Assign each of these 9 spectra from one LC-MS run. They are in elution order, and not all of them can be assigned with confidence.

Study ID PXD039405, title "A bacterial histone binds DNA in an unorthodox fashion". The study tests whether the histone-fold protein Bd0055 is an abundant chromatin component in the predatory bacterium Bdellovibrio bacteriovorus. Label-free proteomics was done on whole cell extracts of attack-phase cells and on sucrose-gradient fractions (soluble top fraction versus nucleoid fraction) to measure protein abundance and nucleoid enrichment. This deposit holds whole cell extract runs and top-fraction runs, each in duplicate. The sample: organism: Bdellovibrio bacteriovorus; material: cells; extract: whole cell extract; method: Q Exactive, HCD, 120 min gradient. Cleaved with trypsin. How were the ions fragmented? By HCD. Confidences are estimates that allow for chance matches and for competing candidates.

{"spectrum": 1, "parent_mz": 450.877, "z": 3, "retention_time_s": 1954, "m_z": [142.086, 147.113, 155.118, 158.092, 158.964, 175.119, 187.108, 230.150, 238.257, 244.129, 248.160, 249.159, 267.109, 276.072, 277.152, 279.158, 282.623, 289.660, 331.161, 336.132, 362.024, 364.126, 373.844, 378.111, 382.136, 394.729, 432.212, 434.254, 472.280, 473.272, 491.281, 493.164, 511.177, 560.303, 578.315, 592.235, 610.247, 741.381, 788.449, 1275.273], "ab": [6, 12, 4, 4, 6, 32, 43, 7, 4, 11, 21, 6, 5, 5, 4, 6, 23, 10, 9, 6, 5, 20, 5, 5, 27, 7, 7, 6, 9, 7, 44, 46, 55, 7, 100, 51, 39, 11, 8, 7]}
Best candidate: EDHEVYSGK[Carboxymethyl]TK
Posterior probability: 75%
Fragment ions:
y1 147.113
y2 248.160
y4 491.281
y5 578.315
y5++ 289.660
y6 741.381
b3 382.136
b4 511.177
b5 610.247
y2-H2O 230.150
y4-H2O 473.272
y5-H2O 560.303
b3-H2O 364.126
b4-H2O 493.164
b5-H2O 592.235
internal GK[Carboxymethyl] 244.129
internal HE 267.109
internal SGK[Carboxymethyl] 331.161
internal SGK[Carboxymethyl]T 432.212

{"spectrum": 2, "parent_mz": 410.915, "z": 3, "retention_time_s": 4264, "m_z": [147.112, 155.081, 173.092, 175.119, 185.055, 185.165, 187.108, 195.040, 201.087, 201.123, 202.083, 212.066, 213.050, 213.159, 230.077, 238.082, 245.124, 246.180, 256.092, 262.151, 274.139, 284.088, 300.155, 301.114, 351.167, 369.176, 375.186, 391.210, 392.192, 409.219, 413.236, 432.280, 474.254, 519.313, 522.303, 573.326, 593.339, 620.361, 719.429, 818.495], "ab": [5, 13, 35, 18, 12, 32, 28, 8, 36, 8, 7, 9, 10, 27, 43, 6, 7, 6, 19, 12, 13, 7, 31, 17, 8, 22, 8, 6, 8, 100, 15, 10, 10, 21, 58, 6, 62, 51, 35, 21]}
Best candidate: AEVLVVTSK[Carboxymethyl]VK
Posterior probability: 75%
Fragment ions:
y1 147.112
y2 246.180
y3 432.280
y4 519.313
y5 620.361
y6 719.429
y7 818.495
b2 201.087
b3 300.155
b4 413.236
a2 173.092
internal TSK[Carboxymethyl] 375.186
internal VTSK[Carboxymethyl] 474.254

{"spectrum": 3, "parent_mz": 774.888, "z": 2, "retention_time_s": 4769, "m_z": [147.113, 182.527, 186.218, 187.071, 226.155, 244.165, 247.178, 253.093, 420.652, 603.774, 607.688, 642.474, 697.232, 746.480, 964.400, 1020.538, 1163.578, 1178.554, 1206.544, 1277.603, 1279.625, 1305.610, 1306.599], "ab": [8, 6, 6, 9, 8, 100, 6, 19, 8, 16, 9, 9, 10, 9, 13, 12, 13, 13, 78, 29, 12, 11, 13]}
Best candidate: FTHAVGDDVIEVPK and a sodium ion in place of a proton (+21.982 Da), position not fixed by the fragments
Posterior probability: 40%
Fragment ions:
y1 147.113
y2 244.165
y11 1163.578
b9 964.400
b11 1206.544
b11++ 603.774
b12 1305.610
y2-H2O 226.155

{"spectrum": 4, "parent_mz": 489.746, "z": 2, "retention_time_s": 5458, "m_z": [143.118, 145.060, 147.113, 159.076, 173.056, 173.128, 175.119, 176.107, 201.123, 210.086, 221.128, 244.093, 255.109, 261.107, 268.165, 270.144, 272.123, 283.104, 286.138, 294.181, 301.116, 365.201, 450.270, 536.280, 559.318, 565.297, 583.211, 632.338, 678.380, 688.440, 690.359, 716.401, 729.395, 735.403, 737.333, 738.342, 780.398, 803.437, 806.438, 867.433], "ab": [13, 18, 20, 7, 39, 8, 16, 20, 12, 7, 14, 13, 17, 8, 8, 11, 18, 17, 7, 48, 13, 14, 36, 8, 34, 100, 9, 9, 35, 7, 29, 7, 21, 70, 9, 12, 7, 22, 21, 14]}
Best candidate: GDAGLN[Deamidated]GVFK
Posterior probability: 99%
Intensity explained: 57% | Bonds covered: 7 of 9 | Order taken from the database: G1-D2, G7-V8
Fragment ions:
y1 147.113
y2 294.181
y4 450.270
y5 565.297
y6 678.380
y7 735.403
y8 806.438
b2 173.056
b3 244.093
b4 301.116
b4-H2O 283.104
a2 145.060
internal N[Deamidated]GV 272.123
internal GLN[Deamidated] 286.138

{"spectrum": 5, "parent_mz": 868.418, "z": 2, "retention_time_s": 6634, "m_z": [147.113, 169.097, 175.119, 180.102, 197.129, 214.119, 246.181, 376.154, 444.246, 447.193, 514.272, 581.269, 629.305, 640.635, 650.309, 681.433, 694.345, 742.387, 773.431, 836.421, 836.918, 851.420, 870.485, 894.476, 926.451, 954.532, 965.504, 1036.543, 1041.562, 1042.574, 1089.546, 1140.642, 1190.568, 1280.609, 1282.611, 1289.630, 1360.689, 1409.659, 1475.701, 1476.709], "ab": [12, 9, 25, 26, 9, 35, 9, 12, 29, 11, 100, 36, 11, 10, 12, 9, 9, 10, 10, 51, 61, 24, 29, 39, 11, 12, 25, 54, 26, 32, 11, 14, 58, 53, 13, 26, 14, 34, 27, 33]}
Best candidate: LM[Oxidation]DAVTYYLPSPAEK + a sodium ion in place of a proton (+21.982 Da) (site open)
Posterior probability: 90%
Fragment ions:
y1 147.113
y6 650.309
y8 926.451
y10 1190.568
y11 1289.630
y12 1360.689
y13 1475.701
b3 376.154
b4 447.193
b2-CH4SO 197.129
b6-H2O 629.305
y13 M+1 1476.709

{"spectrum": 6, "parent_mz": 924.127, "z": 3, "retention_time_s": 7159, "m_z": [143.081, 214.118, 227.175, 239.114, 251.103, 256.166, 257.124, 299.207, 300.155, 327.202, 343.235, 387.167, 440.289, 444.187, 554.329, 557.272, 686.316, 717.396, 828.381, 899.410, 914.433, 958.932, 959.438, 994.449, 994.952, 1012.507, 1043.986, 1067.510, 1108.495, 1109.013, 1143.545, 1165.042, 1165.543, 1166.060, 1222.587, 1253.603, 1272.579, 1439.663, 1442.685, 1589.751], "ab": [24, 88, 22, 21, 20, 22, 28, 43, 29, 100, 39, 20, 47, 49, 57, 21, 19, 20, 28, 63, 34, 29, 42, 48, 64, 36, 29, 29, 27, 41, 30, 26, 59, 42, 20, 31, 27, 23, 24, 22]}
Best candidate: AAALILEVAGGEAYADHHDFYPNPVK at M+2
Posterior probability: 99%
Intensity explained: 62% | Bonds covered: 13 of 25 | Order taken from the database: G10-Y14, A15-D16, H17-F20, P22-N23, P24-K26
Fragment ions:
y3 343.235
y5 554.329
y6 717.396
y10 1253.603
y12 1439.663
y17++ 958.932
y18++ 994.449
y19++ 1043.986
y20++ 1108.495
y21++ 1165.042
b2 143.081
b3 214.118
b4 327.202
b5 440.289
y14-H2O++ 828.381
a4 299.207
internal LI 227.175
internal AAL 256.166
internal EVA 300.155
y17++ M+1 959.438
y18++ M+1 994.952
y21++ M+1 1165.543

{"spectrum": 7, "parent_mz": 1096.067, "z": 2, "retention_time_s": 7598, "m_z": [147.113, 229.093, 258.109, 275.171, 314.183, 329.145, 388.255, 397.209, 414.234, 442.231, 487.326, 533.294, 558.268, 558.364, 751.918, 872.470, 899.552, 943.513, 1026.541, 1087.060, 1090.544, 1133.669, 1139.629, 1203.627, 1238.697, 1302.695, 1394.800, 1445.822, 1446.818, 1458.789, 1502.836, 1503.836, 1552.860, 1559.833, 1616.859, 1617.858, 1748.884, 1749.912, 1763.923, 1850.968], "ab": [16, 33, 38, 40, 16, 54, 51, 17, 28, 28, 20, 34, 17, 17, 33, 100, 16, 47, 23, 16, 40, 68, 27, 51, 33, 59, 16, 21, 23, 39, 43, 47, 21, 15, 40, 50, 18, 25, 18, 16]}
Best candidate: AGEALMDGPTNPHDILAVLGAK at M+1
Posterior probability: 99%
Intensity explained: 48% | Bonds covered: 13 of 21 | Order taken from the database: A1-E3, P9-N11, P12-H13, D14-L16, G20-A21
Fragment ions:
y1 147.113
y3 275.171
y4 388.255
y5 487.326
y6 558.364
y9 899.552
y11 1133.669
y14 1445.822
y15 1502.836
y15++ 751.918
y16 1617.858
y17 1748.884
b3 258.109
b4 329.145
b5 442.231
a5 414.234
precursor-NH3++ 1087.060
y14 M+1 1446.818
y15 M+1 1503.836

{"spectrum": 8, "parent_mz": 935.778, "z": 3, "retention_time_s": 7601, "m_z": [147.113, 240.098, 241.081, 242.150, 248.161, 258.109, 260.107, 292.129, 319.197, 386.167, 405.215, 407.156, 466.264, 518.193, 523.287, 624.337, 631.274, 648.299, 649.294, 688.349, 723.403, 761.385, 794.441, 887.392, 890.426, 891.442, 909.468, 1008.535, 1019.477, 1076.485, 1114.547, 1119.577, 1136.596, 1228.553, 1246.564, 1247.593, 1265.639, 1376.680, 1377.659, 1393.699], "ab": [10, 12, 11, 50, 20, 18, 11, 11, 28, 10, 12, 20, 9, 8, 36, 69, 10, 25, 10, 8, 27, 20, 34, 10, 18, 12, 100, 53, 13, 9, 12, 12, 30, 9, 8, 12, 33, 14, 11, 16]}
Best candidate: IQYQDIEEGSTM[Oxidation]QEQVDAVTGFATK at M+1
Posterior probability: 90%
Intensity explained: 87% | Bonds covered: 20 of 24 | Order taken from the database: I1-Q2, Q4-D5, S10-M12
Fragment ions:
y1 147.113
y2 248.161
y3 319.197
y4 466.264
y5 523.287
y6 624.337
y7 723.403
y8 794.441
y9 909.468
y10 1008.535
y11 1136.596
y12 1265.639
y13 1393.699
b2 242.150
b3 405.215
b5 648.299
b6 761.385
b7 890.426
b8 1019.477
b9 1076.485
y11-NH3 1119.577
y13-NH3 1376.680
y13-H2O++ 688.349
b5-NH3 631.274
b11-H2O 1246.564
internal QE-H2O 240.098
internal QE 258.109
internal QY 292.129
internal QEQ 386.167
internal YQD 407.156

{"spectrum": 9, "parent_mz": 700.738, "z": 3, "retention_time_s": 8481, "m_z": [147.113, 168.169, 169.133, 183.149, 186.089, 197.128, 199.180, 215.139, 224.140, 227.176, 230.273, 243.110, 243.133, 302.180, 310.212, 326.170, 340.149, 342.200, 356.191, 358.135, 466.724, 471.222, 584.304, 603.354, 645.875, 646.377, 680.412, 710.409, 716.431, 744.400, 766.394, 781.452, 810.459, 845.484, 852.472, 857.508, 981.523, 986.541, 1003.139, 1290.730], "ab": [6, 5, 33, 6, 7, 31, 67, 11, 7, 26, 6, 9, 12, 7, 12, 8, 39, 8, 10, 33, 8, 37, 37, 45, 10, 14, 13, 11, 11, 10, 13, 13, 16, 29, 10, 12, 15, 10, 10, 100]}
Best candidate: LLDGGQLIPVLEAAYK[Carboxymethyl]TLK
Posterior probability: 70%
Fragment ions:
y1 147.113
y5 710.409
y6 781.452
y7 852.472
y8 981.523
y11 1290.730
y11++ 645.875
b2 227.176
b3 342.200
b6 584.304
b8 810.459
a2 199.180
internal PV-CO 169.133
internal GQ 186.089
internal PV 197.128
internal TL 215.139
internal GGQ 243.110
internal LE 243.133
internal IPV 310.212
internal GGQL 356.191
internal DGGQ 358.135
y11++ M+1 646.377